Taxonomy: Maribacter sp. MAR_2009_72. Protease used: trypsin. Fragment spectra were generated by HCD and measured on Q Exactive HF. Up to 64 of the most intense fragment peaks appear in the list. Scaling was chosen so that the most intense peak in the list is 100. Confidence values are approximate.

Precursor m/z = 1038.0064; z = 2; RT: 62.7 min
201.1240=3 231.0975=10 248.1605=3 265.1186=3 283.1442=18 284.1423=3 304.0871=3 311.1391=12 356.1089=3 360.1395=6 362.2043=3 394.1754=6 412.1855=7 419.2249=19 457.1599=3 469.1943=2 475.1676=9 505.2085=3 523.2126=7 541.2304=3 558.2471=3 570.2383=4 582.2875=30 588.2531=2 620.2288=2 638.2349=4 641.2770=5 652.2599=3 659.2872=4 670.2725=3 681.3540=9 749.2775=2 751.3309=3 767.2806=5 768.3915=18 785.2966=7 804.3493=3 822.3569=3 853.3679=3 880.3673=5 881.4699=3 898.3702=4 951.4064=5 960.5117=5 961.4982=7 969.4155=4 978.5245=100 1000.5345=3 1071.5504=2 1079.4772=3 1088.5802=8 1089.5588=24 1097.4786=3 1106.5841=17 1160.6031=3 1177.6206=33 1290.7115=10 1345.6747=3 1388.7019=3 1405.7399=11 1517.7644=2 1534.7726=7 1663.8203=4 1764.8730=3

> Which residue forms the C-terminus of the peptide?
Lysine, written K.

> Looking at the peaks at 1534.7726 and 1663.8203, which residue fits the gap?
The gap is 129.0477, which matches glutamate (E), residue mass 129.0426.

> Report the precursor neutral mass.
2073.998 Da. Working: subtract the proton mass 1.00728 from the m/z, then multiply by 2.

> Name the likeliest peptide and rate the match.
- FYTEEDLAQPLSVYGNTK, probability 99%

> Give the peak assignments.
mz,ion
978.52,y9
1177.62,y11
582.29,y5
1089.56,y10-NH3
419.22,y4
283.14,a2
768.39,y7
1106.58,y10
311.14,b2
1405.74,y13
1290.71,y12
231.10,TE internal
475.17,TEED internal
681.35,y6
1088.58,y10-H2O
1534.77,y14
785.30,b6
412.19,b3
961.50,y9-NH3
523.21,b4-H2O
394.18,b3-H2O
360.14,TEE internal
880.37,b7-H2O
960.51,y9-H2O
767.28,b6-H2O
951.41,b8-H2O
969.42,b8
1663.82,y15
1097.48,b9
1160.60,y11-NH3
652.26,b5-H2O
362.20,y3
265.12,YT internal
1388.70,y13-NH3
541.23,b4
1079.48,b9-H2O
881.47,y8
248.16,y2
1764.87,y16
201.12,LS internal
670.27,b5
1517.76,y14-NH3

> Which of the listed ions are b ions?
b2, b3, b4, b5, b6, b8 and b9.

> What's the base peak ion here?
The ion observed at m/z 978.5245 is y9. It represents the last 9 residues (PLSVYGNTK), charge 1+.